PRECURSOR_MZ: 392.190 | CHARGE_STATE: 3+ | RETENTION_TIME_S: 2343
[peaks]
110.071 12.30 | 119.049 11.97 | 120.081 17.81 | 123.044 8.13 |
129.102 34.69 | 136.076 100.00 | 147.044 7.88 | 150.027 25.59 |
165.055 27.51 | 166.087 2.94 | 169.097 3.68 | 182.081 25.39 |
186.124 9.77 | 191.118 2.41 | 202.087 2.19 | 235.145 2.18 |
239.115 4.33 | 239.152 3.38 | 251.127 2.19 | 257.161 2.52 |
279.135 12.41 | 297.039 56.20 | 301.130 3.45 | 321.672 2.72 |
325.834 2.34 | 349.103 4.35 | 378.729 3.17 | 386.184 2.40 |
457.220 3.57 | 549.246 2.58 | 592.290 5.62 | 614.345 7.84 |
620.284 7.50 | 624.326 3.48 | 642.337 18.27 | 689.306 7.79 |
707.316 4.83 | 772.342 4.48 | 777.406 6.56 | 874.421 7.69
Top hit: GKAFTHYSTY
Certainty: strong
Modifications: none | Formula: C55H75N13O16 | Calculated monoisotopic mass: 1173.5455 Da | Bonds covered: 4 of 9 | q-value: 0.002 | Taxon: Homo sapiens | Order not fixed by the main ion series: G1-K2, F4-H6, Y7-T9
Fragment matches: y1 +Y = 182.081, b2 +GK = 186.124, b3 +A = 257.161, b6 +FTH = 642.337, b6^2+ = 321.672, b2-17 = 169.097, b3-18 = 239.152, b3-18^2+ = 120.081, b6-18 = 624.326, b8-18 = 874.421, a6 = 614.345, precursor-18^3+ = 386.184, internal TH = 239.115, internal HY = 301.130, internal AFTH = 457.220, internal FTHY = 549.246, Imm-H = 110.071, Imm-Y = 136.076

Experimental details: Sample: Homo sapiens. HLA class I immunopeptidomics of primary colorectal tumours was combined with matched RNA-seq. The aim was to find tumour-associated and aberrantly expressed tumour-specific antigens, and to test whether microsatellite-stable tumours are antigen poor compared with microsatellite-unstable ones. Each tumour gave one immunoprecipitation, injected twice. Recorded for this sample: material: primary tumor tissue (colon); clinical group: colorectal adenocarcinoma; extract: HLA class I peptides (W6/32 immunoprecipitation). Digestion: none; peptides measured without protease treatment. The peptides were measured on Orbitrap Ascend.